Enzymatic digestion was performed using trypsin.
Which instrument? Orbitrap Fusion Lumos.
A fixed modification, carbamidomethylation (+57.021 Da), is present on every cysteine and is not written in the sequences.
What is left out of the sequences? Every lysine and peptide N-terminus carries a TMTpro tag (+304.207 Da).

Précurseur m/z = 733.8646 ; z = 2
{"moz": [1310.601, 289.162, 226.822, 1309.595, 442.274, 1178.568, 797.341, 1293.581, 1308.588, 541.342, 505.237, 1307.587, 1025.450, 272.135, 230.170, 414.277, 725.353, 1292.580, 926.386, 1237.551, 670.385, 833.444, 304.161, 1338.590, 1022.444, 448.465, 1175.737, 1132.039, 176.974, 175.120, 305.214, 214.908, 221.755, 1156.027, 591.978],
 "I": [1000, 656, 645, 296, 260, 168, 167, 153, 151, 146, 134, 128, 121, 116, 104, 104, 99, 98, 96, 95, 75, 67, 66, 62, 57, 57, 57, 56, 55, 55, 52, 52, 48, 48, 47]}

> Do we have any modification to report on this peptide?
Nope.

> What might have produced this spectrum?
HVEYETDNR
P(correct): 0.99

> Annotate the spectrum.
y1: 175.120
y2-17: 272.135
y2: 289.162
whole tag: 305.214
a1: 414.277
b1: 442.274
y4: 505.237
b2: 541.342
b3: 670.385
p-17^2: 725.353
y6: 797.341
b4: 833.444
y7: 926.386
y8: 1025.450
b7: 1178.568

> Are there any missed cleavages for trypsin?
None were missed.

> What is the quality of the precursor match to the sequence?
Error +1.7 ppm vs. calculated m/z 733.8634.

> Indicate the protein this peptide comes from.
Elongation factor Tu (tuf, Q6MJ00), residues 67 to 75.

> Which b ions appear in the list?
b1, b2, b3, b4 and b7.